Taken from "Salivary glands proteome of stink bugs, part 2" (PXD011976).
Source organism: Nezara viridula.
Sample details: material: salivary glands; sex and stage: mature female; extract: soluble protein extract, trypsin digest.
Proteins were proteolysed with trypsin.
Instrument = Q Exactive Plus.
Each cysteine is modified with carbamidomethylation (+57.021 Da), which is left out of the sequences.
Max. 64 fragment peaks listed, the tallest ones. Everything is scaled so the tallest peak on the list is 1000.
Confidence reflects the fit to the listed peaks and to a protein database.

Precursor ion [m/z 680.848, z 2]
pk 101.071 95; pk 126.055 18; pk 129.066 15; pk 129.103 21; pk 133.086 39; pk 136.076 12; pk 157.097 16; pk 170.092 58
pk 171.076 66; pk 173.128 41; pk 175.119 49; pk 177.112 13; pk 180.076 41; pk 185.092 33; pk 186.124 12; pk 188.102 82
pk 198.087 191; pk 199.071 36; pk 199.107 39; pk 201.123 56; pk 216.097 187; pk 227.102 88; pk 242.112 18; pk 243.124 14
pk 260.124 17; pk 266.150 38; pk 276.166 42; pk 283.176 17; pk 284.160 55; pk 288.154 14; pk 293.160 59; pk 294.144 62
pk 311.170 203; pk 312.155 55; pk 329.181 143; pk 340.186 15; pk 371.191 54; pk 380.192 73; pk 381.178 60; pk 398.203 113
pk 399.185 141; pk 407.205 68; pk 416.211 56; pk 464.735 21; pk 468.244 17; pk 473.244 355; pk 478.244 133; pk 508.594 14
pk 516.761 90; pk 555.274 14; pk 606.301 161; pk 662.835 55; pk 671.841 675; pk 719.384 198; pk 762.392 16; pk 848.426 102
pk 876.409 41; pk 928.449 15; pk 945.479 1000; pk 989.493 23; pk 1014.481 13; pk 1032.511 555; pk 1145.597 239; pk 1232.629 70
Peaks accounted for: 175.119 y1 +R | 276.166 y2 +T | 407.205 y3 +M | 478.244 y4 +A | 606.301 y5 +Q | 719.384 y6 +L | 848.426 y7 +E | 945.479 y8 +P | 473.244 y8^2+ | 1032.511 y9 +S | 516.761 y9^2+ | 1145.597 y10 +I | 1232.629 y11 +S | 216.097 b2 +QS | 329.181 b3 +I | 416.211 b4 +S | 928.449 y8-NH3 | 464.735 y8-NH3^2+ | 198.087 b2-H2O | 199.071 b2-NH3 | 311.170 b3-H2O | 312.155 b3-NH3 | 398.203 b4-H2O | 399.185 b4-NH3 | 101.071 a1 | 188.102 a2 | 671.841 parent-H2O^2+ | 157.097 int SP-CO | 173.128 int SI-CO | 185.092 int SP | 199.107 int PE-CO | 201.123 int SI | 227.102 int PE | 288.154 int SIS | 340.186 int PEL | 371.191 int ELQ | 468.244 int PELQ
Candidate: QSISPELQAMTR
Confidence: firm, 99%
Chemical formula: C56H97N17O20S; Intensity explained: 86%; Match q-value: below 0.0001; From protein: RNA helicase (NEZAVI_LOCUS9647, A0A9P0HEY1); Taxon: Nezara viridula; Measured neutral mass: 1359.681 Da; Stretches of unproven order: none